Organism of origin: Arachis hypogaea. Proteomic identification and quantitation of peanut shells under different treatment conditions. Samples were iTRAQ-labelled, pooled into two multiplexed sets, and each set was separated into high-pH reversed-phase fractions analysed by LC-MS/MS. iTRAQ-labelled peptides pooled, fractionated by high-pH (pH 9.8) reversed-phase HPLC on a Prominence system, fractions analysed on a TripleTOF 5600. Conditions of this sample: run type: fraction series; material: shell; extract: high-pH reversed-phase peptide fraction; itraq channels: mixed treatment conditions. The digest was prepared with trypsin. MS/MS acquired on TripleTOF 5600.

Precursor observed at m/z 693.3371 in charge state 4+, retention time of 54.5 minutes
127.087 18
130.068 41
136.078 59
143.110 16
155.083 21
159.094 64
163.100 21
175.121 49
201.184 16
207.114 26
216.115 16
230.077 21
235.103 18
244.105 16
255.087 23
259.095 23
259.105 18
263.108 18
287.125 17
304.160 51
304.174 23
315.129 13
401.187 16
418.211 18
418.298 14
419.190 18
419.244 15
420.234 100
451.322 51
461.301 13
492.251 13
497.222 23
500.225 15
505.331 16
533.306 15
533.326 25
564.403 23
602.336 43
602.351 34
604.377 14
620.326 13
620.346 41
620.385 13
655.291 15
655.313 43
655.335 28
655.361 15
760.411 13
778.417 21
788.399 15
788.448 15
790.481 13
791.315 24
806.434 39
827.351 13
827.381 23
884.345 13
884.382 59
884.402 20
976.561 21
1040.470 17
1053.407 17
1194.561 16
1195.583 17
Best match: [+304.2054]-DLSWLGLGWDEGPGVGGDYGPYR [99%]
Formula: C120[13C]7H180N31[15N]O38 | Monoisotopic mass: 2769.3341 Da | Bond coverage: 11 of 22 | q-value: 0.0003
Ions assigned:
175.121  y1
492.251  y4
655.313  y5
827.381  y7
884.382  y8
1040.470  y10
1194.561  y12
420.234  b1
533.326  b2
620.346  b3
806.434  b4
418.211  y3-17
602.351  b3-18
505.331  a2
230.077  int(GGD)
136.078  Y immonium
159.094  W immonium